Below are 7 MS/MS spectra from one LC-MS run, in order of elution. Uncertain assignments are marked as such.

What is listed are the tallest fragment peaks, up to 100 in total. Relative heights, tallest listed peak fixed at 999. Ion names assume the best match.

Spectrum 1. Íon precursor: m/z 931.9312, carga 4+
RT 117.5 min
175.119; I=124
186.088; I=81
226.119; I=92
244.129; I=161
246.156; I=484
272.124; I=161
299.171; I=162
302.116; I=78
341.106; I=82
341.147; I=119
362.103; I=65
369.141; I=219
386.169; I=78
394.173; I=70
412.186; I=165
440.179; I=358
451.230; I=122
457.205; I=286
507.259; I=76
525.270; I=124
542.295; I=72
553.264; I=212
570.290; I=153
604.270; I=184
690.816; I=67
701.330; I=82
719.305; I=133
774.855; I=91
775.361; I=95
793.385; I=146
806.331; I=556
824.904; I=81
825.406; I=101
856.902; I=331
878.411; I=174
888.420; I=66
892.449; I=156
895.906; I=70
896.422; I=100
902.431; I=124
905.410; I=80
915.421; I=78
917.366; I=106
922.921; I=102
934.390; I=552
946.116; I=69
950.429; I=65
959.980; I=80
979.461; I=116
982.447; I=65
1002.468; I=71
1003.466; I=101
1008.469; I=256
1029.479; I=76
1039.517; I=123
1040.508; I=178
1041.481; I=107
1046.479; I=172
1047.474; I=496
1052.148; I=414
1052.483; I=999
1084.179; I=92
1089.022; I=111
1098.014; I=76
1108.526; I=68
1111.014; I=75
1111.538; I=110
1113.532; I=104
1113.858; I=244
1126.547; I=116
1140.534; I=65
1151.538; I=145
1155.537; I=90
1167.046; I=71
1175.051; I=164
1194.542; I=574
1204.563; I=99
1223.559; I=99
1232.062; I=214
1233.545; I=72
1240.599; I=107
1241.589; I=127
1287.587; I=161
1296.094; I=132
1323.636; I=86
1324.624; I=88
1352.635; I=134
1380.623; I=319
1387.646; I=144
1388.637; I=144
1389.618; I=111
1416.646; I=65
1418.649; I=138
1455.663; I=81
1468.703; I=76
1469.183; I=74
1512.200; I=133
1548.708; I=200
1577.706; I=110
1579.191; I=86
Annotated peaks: {"175.12": "y1 +R", "246.16": "y2 +A", "604.27": "y5 +NED", "719.31": "y6 +D", "806.33": "y7 +S", "934.39": "y8 +Q", "1047.47": "y9 +L", "1194.54": "y10 +F", "1380.62": "y11 +W", "690.82": "y11++", "1548.71": "y13 +PA", "774.86": "y13++", "959.98": "y16++ +KKN", "1089.02": "y18++ +EE", "1175.05": "y20++ +GD", "1232.06": "y21++ +N", "1296.09": "y22++ +Q", "1352.64": "y23++ +L", "979.46": "y25+++ +TM", "1512.20": "y26++ +S", "1008.47": "y26+++", "1577.71": "y27++ +M", "1052.15": "y27+++", "1113.53": "y29+++ +AL", "1151.54": "y30+++ +N", "272.12": "b3 +N[+0.9840]GV", "386.17": "b4 +N", "457.21": "b5 +A", "570.29": "b6 +L", "701.33": "b7 +M", "1002.47": "b27+++", "917.37": "y8-NH3", "1223.56": "y21-NH3++", "1287.59": "y22-NH3++", "369.14": "b4-NH3", "440.18": "b5-NH3", "553.26": "b6-NH3", "244.13": "a3", "542.30": "a6", "186.09": "int NA", "299.17": "int NAL", "775.36": "y13++ 13C", "1052.48": "y27+++ 13C", "1113.86": "y29+++ 13C"}
Call: N[+0.9840]GVNALMSTMLQNGDEEKKNPAWFLQSDNEDAR with an M+1 precursor [80%] or NGVN[+0.9840]ALMSTMLQNGDEEKKNPAWFLQSDNEDAR with an M+1 precursor [10%]

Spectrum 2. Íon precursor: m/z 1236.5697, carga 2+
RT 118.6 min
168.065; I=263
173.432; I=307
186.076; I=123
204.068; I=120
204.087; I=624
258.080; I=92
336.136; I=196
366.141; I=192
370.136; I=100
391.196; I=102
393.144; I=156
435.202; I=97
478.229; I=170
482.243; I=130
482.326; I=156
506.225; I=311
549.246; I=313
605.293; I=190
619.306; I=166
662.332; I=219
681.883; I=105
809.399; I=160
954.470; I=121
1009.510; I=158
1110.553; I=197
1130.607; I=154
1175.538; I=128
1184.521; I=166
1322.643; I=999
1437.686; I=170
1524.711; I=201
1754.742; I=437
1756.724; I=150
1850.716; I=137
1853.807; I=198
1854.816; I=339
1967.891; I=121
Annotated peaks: {"336.14": "y2 +C[+58.0055]R", "435.20": "y3 +V", "549.25": "y4 +N", "662.33": "y5 +I", "809.40": "y6 +F", "1009.51": "y8 +SL", "1110.55": "y9 +T", "1322.64": "y11 +PD", "1437.69": "y12 +D", "1524.71": "y13 +S", "1754.74": "y15 +DD", "1853.81": "y16 +V", "506.23": "b5", "619.31": "b6 +L", "478.23": "a5", "391.20": "int GGYL", "393.14": "int N[+0.9840]GGY", "1854.82": "y16 13C"}
Call: LN[+0.9840]GGYLVDDSDPDTSLFINVC[+58.0055]R [90%]

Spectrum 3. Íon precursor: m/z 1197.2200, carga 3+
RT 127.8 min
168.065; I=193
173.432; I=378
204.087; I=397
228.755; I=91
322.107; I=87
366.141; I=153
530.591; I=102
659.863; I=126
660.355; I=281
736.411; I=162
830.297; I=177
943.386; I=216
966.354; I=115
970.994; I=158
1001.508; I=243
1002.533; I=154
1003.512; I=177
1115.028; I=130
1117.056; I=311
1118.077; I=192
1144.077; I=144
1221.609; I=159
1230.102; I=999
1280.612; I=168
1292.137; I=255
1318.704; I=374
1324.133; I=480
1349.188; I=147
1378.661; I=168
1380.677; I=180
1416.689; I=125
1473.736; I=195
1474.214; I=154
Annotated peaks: {"736.41": "y13++", "1117.06": "y20++", "1230.10": "y22++ +PE", "1280.61": "y23++ +T", "1324.13": "y24++ +S", "1380.68": "y25++ +L", "1473.74": "y26++ +W", "830.30": "b6", "943.39": "b7 +L", "1221.61": "y22-NH3++", "1292.14": "y24-CH4SO++", "366.14": "a3", "1474.21": "y26++ 13C"}
Call: N[+0.9840]DYSYWLSTPEPMPM[+15.9949]SMAPISGDNIRPFISR [50%]

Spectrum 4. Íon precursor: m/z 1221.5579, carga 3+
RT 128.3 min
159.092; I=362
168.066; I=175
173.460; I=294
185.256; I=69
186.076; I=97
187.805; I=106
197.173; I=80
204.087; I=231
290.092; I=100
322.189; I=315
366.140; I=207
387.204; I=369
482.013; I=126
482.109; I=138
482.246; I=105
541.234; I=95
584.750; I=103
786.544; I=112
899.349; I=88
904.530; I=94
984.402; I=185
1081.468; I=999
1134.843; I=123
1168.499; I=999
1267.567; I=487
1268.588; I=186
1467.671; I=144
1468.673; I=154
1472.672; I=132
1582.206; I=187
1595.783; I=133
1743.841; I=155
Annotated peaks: {"322.19": "y2 +FR", "984.40": "y8", "1081.47": "y9 +P", "541.23": "y9++", "1168.50": "y10 +S", "584.75": "y10++", "1267.57": "y11 +V", "1467.67": "y13 +SL", "387.20": "b3 +SLW", "159.09": "imm W", "1268.59": "y11 13C", "1468.67": "y13 13C"}
Call: SLWIGYSFLM[+15.9949]HTAAGDEGGGQSLVSPGSC[+58.0055]LEDFR with an M+1 precursor [60%]

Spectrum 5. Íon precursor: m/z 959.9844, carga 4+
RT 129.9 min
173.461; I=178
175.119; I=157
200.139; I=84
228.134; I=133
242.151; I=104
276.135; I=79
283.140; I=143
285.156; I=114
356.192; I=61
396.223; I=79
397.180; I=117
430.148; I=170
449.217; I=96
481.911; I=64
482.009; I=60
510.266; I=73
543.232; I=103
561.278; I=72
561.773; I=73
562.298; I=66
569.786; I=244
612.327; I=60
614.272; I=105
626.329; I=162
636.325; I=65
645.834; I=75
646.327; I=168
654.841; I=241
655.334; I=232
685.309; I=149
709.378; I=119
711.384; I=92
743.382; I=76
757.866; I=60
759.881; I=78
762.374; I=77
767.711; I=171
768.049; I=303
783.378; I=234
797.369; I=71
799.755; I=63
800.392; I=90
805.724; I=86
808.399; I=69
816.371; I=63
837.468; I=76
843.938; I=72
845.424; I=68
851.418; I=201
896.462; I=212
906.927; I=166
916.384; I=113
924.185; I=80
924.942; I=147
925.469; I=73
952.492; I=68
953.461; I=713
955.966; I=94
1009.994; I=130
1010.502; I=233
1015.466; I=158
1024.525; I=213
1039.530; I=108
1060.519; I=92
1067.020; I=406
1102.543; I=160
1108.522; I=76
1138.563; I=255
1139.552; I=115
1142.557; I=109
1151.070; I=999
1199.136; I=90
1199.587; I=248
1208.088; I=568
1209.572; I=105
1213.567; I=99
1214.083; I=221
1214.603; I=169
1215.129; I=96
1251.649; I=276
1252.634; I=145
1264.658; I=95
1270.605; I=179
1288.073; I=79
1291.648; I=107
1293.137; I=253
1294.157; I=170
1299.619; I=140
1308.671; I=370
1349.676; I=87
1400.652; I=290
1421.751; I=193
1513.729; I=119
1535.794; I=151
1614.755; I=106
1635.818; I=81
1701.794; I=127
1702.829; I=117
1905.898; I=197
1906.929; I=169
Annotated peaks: {"175.12": "y1 +R", "449.22": "y3 +C[+58.0055]I", "562.30": "y4 +I", "709.38": "y5 +F", "837.47": "y6 +K", "952.49": "y7 +D", "1039.53": "y8 +S", "1299.62": "y10 +ME", "1400.65": "y11 +T", "1513.73": "y12 +L", "1614.76": "y13 +T", "1701.79": "y14 +S", "851.42": "y14++", "924.94": "y15++ +F", "1905.90": "y16 +G", "953.46": "y16++", "1009.99": "y17++ +I", "1067.02": "y18++ +N", "1102.54": "y19++ +A", "1151.07": "y20++ +P", "767.71": "y20+++", "1208.09": "y21++ +N", "805.72": "y21+++", "1293.14": "y23++ +GI", "1349.68": "y24++ +L", "276.14": "b2 +FQ", "655.33": "b5 +EHL", "783.38": "b6 +Q", "896.46": "b7 +L", "1024.53": "b8 +Q", "1138.56": "b9 +N", "569.79": "b9++", "1251.65": "b10 +L", "626.33": "b10++", "1308.67": "b11 +G", "654.84": "b11++", "1421.75": "b12 +I", "711.38": "b12++", "1535.79": "b13 +N", "1142.56": "y20-NH3++", "1199.59": "y21-NH3++", "561.28": "b9-NH3++", "1291.65": "b11-NH3", "645.83": "b11-H2O++", "646.33": "b11-NH3++", "759.88": "b13-NH3++", "808.40": "b14-NH3++", "843.94": "b15-NH3++", "200.14": "int NL-CO", "228.13": "int NL", "242.15": "int LQ", "283.14": "int NPA", "285.16": "int NLG", "356.19": "int LQN", "396.22": "int INPA", "397.18": "int NPAN", "561.77": "b9-NH3++ 13C", "768.05": "y20+++ 13C", "1010.50": "y17++ 13C", "1139.55": "b9 13C", "1252.63": "b10 13C", "1906.93": "y16 13C"}
Call: FQEHLQLQNLGINPANIGFSTLTMESDKFIC[+58.0055]IR with an M+1 precursor [90%]

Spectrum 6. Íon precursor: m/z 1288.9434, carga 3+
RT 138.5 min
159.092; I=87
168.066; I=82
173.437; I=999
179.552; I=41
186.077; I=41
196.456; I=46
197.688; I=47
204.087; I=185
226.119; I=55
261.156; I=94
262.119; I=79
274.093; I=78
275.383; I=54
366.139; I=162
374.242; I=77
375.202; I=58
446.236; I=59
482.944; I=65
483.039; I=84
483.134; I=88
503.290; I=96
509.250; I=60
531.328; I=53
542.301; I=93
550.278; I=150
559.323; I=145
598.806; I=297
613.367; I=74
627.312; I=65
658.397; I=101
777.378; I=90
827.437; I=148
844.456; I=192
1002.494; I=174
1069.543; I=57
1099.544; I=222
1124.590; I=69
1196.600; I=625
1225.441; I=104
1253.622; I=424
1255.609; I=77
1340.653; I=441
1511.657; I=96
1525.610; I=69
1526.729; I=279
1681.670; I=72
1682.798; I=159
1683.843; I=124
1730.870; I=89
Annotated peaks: {"261.16": "y2 +NK", "374.24": "y3 +L", "503.29": "y4 +E", "777.38": "y6 +C[+58.0055]I", "1002.49": "y8 +PQ", "1099.54": "y9 +P", "550.28": "y9++", "1196.60": "y10 +P", "598.81": "y10++", "1253.62": "y11 +G", "627.31": "y11++", "1340.65": "y12 +S", "1526.73": "y13 +W", "1682.80": "y15 +GV", "446.24": "b4", "559.32": "b5 +L", "658.40": "b6 +V", "844.46": "b8 +GE", "542.30": "b5-NH3", "827.44": "b8-NH3", "1124.59": "b11-NH3", "531.33": "a5", "226.12": "int PQ", "262.12": "int FN", "375.20": "int LFN", "159.09": "imm W"}
Call: ALFNLVGEPSLYC[+58.0055]TSNDGEIGVWSGPPPQC[+58.0055]IELNK with an M+1 precursor [90%]

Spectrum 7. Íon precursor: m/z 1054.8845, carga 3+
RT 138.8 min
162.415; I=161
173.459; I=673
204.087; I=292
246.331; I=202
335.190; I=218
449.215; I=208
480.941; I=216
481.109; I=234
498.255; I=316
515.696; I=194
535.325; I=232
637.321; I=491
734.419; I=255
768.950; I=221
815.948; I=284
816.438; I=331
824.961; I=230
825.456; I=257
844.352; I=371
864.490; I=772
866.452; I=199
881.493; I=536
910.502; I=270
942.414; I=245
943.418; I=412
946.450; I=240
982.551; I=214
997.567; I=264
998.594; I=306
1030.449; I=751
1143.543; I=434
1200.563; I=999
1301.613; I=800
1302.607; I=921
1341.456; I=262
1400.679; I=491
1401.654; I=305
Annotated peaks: {"335.19": "y3 +TSK", "498.26": "y4 +Y", "844.35": "y7 +NC[+58.0055]A", "943.42": "y8 +V", "1030.45": "y9 +S", "1143.54": "y10 +I", "1200.56": "y11 +G", "1301.61": "y12 +T", "1400.68": "y13 +V", "864.49": "b8", "824.96": "b15++", "881.49": "b16++ +L", "734.42": "b14-H2O++", "815.95": "b15-H2O++", "816.44": "b15-NH3++", "535.33": "int PPNIL", "637.32": "int PEPEAI", "825.46": "b15++ 13C", "1302.61": "y12 13C"}
Call: KVPEPEAIPPNILSYLVTGISVNC[+58.0055]AYTSK with an M+1 precursor [90%]

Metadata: The sample is from Mus musculus. The proteins were cleaved with trypsin. Acquisition was done on Orbitrap Fusion.